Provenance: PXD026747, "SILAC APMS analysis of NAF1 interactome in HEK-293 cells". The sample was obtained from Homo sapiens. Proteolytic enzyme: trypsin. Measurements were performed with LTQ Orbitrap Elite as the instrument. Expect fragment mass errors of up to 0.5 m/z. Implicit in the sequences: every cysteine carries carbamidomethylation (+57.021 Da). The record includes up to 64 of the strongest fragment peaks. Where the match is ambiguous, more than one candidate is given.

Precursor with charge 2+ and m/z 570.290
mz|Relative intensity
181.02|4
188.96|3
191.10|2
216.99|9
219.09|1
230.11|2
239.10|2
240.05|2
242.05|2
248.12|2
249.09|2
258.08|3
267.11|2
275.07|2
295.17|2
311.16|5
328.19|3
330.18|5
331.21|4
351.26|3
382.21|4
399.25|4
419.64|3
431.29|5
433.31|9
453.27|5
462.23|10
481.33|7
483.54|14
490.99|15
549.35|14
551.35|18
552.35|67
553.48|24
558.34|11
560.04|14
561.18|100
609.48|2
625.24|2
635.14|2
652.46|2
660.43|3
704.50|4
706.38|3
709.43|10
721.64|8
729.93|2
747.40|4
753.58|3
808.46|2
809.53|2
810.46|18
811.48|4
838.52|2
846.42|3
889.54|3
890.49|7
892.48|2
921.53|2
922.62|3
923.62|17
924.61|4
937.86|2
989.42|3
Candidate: SELTETQAEK(+4.03)
Confidence: 99%
Other possibilities: none
Matched intensity: 37%
Bonds covered: 5 of 9
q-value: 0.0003
Protein match: Golgi-associated PDZ and coiled-coil motif-containing protein (GOPC, Q9HD26)
Location: 103-112
Taxon: Homo sapiens
Precursor neutral mass: 1138.565 Da
Ions assigned: 561.18 precursor-H2O^2, 810.46 y(7), 923.62 y(8), 709.43 y(6), 462.23 y(8)^2 or y(4)-NH3, 216.99 b(2), 431.29 b(4), 330.18 b(3), 811.48 y(7) isotope, 924.61 y(8) isotope, 351.26 y(3), 989.42 b(9)